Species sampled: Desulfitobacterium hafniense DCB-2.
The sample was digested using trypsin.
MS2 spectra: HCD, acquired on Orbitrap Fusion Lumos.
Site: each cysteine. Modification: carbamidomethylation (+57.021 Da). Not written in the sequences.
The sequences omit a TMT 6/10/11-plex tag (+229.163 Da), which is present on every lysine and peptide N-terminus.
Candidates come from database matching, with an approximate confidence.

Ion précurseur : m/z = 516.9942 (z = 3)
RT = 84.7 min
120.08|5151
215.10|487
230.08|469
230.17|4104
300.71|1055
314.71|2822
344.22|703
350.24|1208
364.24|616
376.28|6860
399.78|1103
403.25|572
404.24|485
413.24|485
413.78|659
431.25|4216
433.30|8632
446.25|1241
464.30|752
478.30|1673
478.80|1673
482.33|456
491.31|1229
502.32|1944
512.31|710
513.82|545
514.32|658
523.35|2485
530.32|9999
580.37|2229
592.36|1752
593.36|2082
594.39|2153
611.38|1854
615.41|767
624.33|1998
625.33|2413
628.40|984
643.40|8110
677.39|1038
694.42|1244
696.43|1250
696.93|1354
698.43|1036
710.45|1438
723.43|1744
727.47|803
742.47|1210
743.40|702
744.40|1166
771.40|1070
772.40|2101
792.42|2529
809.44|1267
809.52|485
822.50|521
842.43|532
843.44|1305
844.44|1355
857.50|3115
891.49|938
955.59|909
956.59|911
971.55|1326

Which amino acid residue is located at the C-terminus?
That is lysine (K).

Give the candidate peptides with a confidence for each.
RLEVVEAFK (99%)

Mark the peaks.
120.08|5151 imm F
215.10|487 ?
230.08|469 ?
230.17|4104 cleaved tag
300.71|1055 ?
314.71|2822 b3++
344.22|703 ?
350.24|1208 ?
364.24|616 b4++
376.28|6860 y1
399.78|1103 ?
403.25|572 ?
404.24|485 ?
413.24|485 ?
413.78|659 b5++
431.25|4216 ?
433.30|8632 ?
446.25|1241 ?
464.30|752 ?
478.30|1673 b6++
478.80|1673 b6++ iso1
482.33|456 b2-NH3
491.31|1229 ?
502.32|1944 ?
512.31|710 ?
513.82|545 b7++
514.32|658 b7++ iso1
523.35|2485 y2
530.32|9999 ?
580.37|2229 ?
592.36|1752 ?
593.36|2082 ?
594.39|2153 y3
611.38|1854 b3-NH3
615.41|767 ?
624.33|1998 ?
625.33|2413 ?
628.40|984 b3
643.40|8110 ?
677.39|1038 ?
694.42|1244 ?
696.43|1250 ?
696.93|1354 ?
698.43|1036 ?
710.45|1438 b4-NH3
723.43|1744 y4
727.47|803 b4
742.47|1210 ?
743.40|702 ?
744.40|1166 ?
771.40|1070 ?
772.40|2101 ?
792.42|2529 ?
809.44|1267 ?
809.52|485 b5-NH3
822.50|521 y5
842.43|532 ?
843.44|1305 ?
844.44|1355 ?
857.50|3115 ?
891.49|938 ?
955.59|909 b6
956.59|911 b6 iso1
971.55|1326 ?
Likely also present: SSYGFAITDK (3+), giving 404.24: b2; 491.31: y2; 592.36: y3; 624.33: b4; 771.40: b5; 842.43: b6